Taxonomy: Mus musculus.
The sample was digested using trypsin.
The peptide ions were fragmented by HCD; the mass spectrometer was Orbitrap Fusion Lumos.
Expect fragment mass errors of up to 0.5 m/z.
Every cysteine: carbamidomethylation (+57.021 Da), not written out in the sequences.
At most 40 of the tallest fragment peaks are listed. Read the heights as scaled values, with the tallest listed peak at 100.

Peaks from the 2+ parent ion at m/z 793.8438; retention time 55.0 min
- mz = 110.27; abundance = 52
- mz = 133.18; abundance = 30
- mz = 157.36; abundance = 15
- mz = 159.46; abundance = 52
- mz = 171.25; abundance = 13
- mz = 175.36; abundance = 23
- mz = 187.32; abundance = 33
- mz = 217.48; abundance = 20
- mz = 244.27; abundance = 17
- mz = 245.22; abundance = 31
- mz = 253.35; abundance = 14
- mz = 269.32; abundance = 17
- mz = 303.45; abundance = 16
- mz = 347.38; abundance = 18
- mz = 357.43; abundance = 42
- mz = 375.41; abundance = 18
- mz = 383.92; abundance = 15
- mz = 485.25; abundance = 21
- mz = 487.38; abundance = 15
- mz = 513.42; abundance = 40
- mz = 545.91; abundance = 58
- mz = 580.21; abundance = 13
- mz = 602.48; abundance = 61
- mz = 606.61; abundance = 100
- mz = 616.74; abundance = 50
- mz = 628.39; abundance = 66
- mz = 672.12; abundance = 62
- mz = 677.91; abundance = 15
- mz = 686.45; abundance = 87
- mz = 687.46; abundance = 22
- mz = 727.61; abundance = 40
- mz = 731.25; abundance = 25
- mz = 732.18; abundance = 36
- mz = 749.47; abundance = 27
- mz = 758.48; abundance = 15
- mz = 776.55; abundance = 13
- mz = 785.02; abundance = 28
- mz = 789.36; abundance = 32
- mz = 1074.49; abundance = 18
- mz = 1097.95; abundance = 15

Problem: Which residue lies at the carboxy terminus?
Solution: That is arginine (R).

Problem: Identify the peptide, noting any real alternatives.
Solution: DEMHDVEDELAQR 99%

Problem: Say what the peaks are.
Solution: 175.36 y1+; 303.45 y2+; 487.38 y4+; 616.74 y5+; 1074.49 y9+; 606.61 y10++; 672.12 y11++; 245.22 b2+; 513.42 b4+; 628.39 b5+; 157.36 y1-H2O+; 217.48 a2+; 485.25 a4+; 727.61 b6+ or y12-H2O++; 785.02 precursor-H2O++; 110.27 imm. H

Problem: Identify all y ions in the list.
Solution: y1, y2, y4, y5, y9, y10 and y11.

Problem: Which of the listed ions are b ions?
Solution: b2, b4 and b5.

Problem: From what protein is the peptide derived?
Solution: Gamma-adducin (Add3, Q9QYB5), residues 633 to 645.